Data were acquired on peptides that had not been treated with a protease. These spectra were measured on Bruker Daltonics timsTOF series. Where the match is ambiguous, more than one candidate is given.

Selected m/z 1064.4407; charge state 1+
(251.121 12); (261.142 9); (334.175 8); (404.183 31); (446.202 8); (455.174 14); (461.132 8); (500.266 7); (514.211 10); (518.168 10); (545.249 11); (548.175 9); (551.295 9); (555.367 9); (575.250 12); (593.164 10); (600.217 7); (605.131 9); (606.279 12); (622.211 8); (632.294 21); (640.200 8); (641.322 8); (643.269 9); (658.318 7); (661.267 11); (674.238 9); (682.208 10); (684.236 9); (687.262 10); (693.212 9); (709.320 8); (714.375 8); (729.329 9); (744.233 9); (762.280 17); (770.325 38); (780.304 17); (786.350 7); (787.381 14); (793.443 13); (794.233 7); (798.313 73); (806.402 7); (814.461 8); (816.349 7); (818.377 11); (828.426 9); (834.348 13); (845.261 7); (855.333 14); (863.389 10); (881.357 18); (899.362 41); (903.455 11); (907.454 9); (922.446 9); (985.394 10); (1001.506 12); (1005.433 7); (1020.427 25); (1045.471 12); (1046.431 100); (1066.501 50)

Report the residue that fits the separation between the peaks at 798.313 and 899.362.
Here the gap is 101.049, a match for threonine (T) with its residue mass of 101.048.

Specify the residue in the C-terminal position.
Phenylalanine (F).

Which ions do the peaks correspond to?
404.18 = y(3), 632.29 = y(5), 834.35 = y(7), 548.18 = b(5), 661.27 = b(6), 798.31 = b(7), 899.36 = b(8), 816.35 = y(7)-18, 780.30 = b(7)-18, 881.36 = b(8)-18, 770.33 = a(7), 1046.43 = precursor-18

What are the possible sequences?
TESDDLHTF (0.99)

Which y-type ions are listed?
y3, y5 and y7.